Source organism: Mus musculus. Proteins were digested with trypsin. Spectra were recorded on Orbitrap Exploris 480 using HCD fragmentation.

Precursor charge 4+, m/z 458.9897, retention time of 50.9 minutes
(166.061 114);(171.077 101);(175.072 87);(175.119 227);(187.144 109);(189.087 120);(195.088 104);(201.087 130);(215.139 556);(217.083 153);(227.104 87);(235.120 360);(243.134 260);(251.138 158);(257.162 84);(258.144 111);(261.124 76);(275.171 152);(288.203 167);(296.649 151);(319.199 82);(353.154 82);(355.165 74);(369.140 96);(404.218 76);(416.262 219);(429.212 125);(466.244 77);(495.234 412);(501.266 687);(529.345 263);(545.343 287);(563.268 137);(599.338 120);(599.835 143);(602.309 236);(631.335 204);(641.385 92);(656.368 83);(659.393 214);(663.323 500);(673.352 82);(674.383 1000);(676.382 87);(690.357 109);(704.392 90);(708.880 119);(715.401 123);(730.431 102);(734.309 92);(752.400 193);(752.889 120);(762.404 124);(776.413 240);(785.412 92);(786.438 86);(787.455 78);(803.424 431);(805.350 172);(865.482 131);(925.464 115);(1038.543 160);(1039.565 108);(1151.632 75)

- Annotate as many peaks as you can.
  319.199 = y3, 563.268 = y5, 762.404 = y7, 925.464 = y8, 1038.543 = y9, 1151.632 = y10, 673.352 = y12²⁺, 708.880 = y13²⁺, 752.400 = y14²⁺, 215.139 = b2, 187.144 = a2

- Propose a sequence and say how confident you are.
  ITDSAGHILYAKEDATK, probability 0.99
Likely co-fragmented peptide: PHPYPALTPEQK (3+, m/z 459.91): 235.120 = b2, 275.171 = y2, 495.234 = b4, 501.266 = y4, 663.323 = b6, 715.401 = y6, 776.413 = b7, 786.438 = y7